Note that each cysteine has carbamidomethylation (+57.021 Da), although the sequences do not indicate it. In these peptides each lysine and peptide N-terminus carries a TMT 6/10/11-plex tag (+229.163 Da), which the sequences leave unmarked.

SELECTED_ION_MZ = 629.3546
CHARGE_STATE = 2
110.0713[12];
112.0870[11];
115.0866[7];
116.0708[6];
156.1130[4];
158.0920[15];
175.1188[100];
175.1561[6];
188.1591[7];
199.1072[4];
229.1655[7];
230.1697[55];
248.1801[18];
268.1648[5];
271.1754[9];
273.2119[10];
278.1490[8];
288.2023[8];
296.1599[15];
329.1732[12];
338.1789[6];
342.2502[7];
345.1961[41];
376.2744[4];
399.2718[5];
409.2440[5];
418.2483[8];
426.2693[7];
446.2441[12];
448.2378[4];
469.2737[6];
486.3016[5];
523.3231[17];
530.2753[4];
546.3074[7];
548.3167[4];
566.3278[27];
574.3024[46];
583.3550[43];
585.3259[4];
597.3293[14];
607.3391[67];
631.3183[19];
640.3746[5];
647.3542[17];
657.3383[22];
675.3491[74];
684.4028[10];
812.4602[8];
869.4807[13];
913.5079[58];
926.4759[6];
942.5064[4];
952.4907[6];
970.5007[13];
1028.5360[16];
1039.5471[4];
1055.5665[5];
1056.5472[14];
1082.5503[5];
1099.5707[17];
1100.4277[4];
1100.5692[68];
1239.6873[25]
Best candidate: DTQTPPTLR (confidence 0.99)
Molecular formula: C51[13C]4H93N14[15N]O18
Theoretical neutral mass: 1256.6928 Da
Precursor error: +1.5 ppm
Intensity explained: 59%
Cleavages seen: 7 of 8
Measured neutral mass: 1256.695 Da
Stretches of unproven order: P6-T7
Fragment assignments: imm R-NH3 at 112.0870 | y1-NH3 at 158.0920 | y1 at 175.1188 | int. TP at 199.1072 | intact tag at 230.1697 | y2-NH3 at 271.1754 | int. TPP-H2O at 278.1490 | y2 at 288.2023 | int. TPP at 296.1599 | b1 at 345.1961 | int. PPTL at 409.2440 | a2 at 418.2483 | b2 at 446.2441 | y4-NH3 at 469.2737 | y4 at 486.3016 | a3 at 546.3074 | y5-NH3 at 566.3278 | b3 at 574.3024 | y5 at 583.3550 | a4 at 647.3542 | b4-H2O at 657.3383 | b4 at 675.3491 | y6 at 684.4028 | y7 at 812.4602 | y8 at 913.5079 | a7 at 942.5064 | b7-H2O at 952.4907 | b7 at 970.5007

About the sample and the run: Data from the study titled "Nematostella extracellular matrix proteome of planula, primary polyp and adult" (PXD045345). Sample from Nematostella vectensis. Sample conditions: material: decellularized mesoglea (extracellular matrix). The proteins underwent trypsin digestion. MS used: Q Exactive.